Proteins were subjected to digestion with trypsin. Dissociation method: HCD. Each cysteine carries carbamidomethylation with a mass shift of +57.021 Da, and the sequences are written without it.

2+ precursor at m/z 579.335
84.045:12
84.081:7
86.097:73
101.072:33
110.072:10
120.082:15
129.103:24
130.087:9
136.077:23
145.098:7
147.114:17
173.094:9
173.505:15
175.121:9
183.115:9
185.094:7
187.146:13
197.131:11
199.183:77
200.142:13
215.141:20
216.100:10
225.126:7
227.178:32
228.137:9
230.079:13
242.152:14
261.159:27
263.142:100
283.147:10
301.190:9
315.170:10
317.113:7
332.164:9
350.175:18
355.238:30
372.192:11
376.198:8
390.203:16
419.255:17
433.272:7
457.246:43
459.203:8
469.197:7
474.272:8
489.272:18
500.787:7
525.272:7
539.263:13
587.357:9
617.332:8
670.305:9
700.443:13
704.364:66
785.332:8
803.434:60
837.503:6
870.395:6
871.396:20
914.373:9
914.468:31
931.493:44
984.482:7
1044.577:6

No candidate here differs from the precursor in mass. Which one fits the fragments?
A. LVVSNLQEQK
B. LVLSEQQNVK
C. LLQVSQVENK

(C)
Matched b and y ions stand at 2 for A, 2 for B and 11 for C.

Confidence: almost certain, 99%
Peak annotations: immonium E-H2O 84.045 | immonium K-NH3 84.081 | immonium L/I 86.097 | immonium Q 101.072 | y1-H2O 129.103 | y1-NH3 130.087 | y1 147.114 | a2 199.183 | int. QV-CO 200.142 | int. SQ 216.100 | b2 227.178 | int. QV 228.137 | int. LQ 242.152 | y2 261.159 | int. QVS 315.170 | b3 355.238 | y3-H2O 372.192 | y3 390.203 | y8-H2O 2+ 457.246 | y4 489.272 | y5 617.332 | y6 704.364 | y7 803.434 | y8-NH3 914.468 | y8 931.493 | y9 1044.577
Probably co-isolated: SAYHLIGGVGGK, 2+, precursor 579.82. Ions: b4 459.203 | y6 474.272 | y7 587.357 | y8 700.443 | y9 837.503